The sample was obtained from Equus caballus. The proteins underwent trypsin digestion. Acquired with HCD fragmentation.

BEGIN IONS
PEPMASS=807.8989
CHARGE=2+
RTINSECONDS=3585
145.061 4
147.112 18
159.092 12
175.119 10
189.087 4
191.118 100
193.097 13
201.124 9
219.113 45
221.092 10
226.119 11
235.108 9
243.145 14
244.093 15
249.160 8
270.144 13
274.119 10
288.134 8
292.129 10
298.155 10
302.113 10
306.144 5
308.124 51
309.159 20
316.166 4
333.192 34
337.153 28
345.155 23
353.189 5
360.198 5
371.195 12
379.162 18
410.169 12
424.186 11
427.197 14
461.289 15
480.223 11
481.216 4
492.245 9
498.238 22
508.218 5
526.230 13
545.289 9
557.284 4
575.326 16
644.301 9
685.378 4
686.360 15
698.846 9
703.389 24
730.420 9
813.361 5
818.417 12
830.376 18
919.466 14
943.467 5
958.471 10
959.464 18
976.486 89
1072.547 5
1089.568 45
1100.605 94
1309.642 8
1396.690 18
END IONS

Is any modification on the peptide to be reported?
No reportable modification.

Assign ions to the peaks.
145.061 [int(SG)], 147.112 [y1], 159.092 [imm W], 191.118 [a2], 193.097 [int(GY-CO)], 219.113 [b2], 221.092 [int(GY)], 235.108 [int(FS)], 243.145 [int(NK)], 244.093 [int(DQ)], 274.119 [int(FSG-H2O)], 288.134 [b3-H2O], 292.129 [int(FSG)], 306.144 [b3], 308.124 [int(SGY)], 316.166 [y2-NH3], 333.192 [y2], 345.155 [b4-H2O], 461.289 [y3], 498.238 [a5], 508.218 [b5-H2O], 526.230 [b5], 545.289 [y9²⁺], 557.284 [int(QNKW)], 575.326 [y4], 686.360 [y5-NH3], 698.846 [y12²⁺], 703.389 [y5], 818.417 [y6], 919.466 [y7], 958.471 [y8-H2O], 959.464 [y8-NH3], 976.486 [y8], 1072.547 [y9-NH3], 1089.568 [y9], 1309.642 [y11], 1396.690 [y12]

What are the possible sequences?
AFSGYLGTDQNKWK (very strong)

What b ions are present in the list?
b2, b3 and b5.

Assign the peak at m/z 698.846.
Peak at m/z 698.846, assigned y12²⁺: the last 12 residues (SGYLGTDQNKWK), charge 2+.